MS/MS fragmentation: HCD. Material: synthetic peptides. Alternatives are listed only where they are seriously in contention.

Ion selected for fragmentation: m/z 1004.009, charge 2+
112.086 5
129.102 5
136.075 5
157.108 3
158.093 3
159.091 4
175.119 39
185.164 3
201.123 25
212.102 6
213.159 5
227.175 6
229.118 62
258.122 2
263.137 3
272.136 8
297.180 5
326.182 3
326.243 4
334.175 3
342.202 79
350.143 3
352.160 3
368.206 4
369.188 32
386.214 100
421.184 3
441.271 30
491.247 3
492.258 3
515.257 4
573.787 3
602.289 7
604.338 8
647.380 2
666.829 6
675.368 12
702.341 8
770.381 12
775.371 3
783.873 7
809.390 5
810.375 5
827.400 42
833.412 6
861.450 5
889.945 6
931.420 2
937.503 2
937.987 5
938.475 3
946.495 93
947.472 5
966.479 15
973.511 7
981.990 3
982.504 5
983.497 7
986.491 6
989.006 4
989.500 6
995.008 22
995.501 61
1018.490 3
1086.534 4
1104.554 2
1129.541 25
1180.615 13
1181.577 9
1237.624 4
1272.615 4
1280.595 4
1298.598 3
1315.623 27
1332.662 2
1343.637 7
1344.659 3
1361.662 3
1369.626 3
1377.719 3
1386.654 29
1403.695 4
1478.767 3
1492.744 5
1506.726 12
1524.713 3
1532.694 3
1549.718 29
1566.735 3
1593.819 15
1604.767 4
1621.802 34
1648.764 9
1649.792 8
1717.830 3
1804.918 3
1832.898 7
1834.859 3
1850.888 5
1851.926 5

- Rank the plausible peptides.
  DLLVYAWYRGPASEPNR
How sure: confident

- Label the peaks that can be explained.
  imm(R-NH3) at 112.086 | imm(Y) at 136.075 | y1-H2O+ at 157.108 | y1-NH3+ at 158.093 | imm(W) at 159.091 | y1+ at 175.119 | internal LV-CO at 185.164 | a2+ at 201.123 | internal PN at 212.102 | internal LV at 213.159 | internal LL at 227.175 | b2+ at 229.118 | internal AW at 258.122 | internal VY at 263.137 | y2-NH3+ at 272.136 | internal LLV at 326.243 | internal VYA at 334.175 | b3+ at 342.202 | y3-H2O+ at 368.206 | y3-NH3+ at 369.188 | y3+ at 386.214 | internal YAW at 421.184 | b4+ at 441.271 | y9++ at 492.258 | y4+ at 515.257 | y10++ at 573.787 | y5+ at 602.289 | b5+ at 604.338 | a6+ at 647.380 | y11++ at 666.829 | b6+ at 675.368 | y12++ at 702.341 | y7+ at 770.381 | y13-NH3++ at 775.371 | y13++ at 783.873 | y8-H2O+ at 809.390 | y8-NH3+ at 810.375 | y8+ at 827.400 | y14++ at 833.412 | b7+ at 861.450 | y15++ at 889.945 | y16-NH3++ at 937.987 | y16++ at 946.495 | y9-NH3+ at 966.479 | y9+ at 983.497 | p-H2O++ at 995.008 | p-NH3++ at 995.501 | y10-NH3+ at 1129.541 | b9+ at 1180.615 | b10+ at 1237.624 | y11-NH3+ at 1315.623 | y12-NH3+ at 1386.654 | y12+ at 1403.695 | b13+ at 1492.744 | y13-NH3+ at 1549.718 | y13+ at 1566.735 | b14-NH3+ at 1604.767 | b14+ at 1621.802 | y14-NH3+ at 1648.764 | b16+ at 1832.898

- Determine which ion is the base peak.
  The ion y3+ accounts for m/z 386.214: the last 3 residues (PNR), charge 1+.